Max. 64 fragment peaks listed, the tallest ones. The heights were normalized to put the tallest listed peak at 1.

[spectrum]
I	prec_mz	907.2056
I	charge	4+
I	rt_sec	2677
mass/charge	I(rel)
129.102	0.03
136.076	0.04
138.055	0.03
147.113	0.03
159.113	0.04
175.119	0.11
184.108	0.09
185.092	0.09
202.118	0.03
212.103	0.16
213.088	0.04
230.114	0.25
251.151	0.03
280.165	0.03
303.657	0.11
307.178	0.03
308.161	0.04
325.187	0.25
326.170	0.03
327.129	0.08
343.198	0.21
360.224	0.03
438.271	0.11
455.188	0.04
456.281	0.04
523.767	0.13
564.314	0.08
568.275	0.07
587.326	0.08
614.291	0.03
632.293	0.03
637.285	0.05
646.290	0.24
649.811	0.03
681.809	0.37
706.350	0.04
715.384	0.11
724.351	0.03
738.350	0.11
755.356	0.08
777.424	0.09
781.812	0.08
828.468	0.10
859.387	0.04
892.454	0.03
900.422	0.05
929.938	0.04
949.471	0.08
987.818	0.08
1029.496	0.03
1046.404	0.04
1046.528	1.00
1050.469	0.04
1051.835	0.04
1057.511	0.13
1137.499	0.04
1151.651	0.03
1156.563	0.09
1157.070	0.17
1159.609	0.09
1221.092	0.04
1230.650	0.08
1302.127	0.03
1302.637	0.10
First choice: QTLLPNDQLYQPLKDREDDQYSHLQGNQLR
Estimated probability: 90%
Calculated monoisotopic mass: 3624.7921 Da | Precursor error: +0.3 ppm | Protein match: T-cell surface glycoprotein CD3 gamma chain (CD3G, P09693) | Species: Homo sapiens | Stretches of unproven order: Q1-T2, P5-L9, Y10-Q11, P12-D15, R16-H23, G26-L29
Interpreted peaks: 136.076 imm(Y) | 175.119 y_1 | 202.118 a_2 | 212.103 b_2-H2O | 213.088 b_2-NH3 | 230.114 b_2 | 325.187 b_3-H2O | 326.170 b_3-NH3 | 327.129 internal PND | 343.198 b_3 | 438.271 b_4-H2O | 455.188 internal PNDQ | 456.281 b_4 | 568.275 internal PNDQL | 587.326 y_5 | 715.384 y_6 | 828.468 y_7 | 892.454 b_8-H2O | 929.938 y_15^2 | 1057.511 y_26^3 | 1156.563 y_19^2 | 1157.070 y_19^2+i | 1302.127 y_21^2

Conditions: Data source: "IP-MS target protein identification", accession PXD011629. Antibody cross-linked to CNBr-activated Sepharose 4B, pull-down from membrane or nuclear extracts; target band excised from Coomassie-stained SDS-PAGE, in-gel digested; LC-MS/MS on Q Exactive or LTQ Orbitrap Velos. Sample details: material: SDS-PAGE gel band of immunoprecipitate; treatment: immunoprecipitation with monoclonal antibody; extract: antibody pull-down, in-gel digest. The protease here was trypsin. MS2 fragmentation method: HCD.